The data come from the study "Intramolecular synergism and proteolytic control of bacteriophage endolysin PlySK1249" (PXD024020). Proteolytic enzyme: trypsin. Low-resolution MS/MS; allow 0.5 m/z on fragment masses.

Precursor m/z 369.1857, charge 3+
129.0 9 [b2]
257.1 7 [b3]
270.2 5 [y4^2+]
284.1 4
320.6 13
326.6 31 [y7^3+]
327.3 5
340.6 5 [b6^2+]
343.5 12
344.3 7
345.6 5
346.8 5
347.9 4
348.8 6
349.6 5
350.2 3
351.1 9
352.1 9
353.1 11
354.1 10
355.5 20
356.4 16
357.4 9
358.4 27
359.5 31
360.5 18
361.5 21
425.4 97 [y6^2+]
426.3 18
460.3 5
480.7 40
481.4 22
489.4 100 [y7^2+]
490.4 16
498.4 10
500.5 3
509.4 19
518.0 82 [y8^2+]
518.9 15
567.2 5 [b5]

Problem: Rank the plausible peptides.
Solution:
#1 AGQYFINHR [90%]

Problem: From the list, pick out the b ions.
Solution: b2, b3, b5 and b6.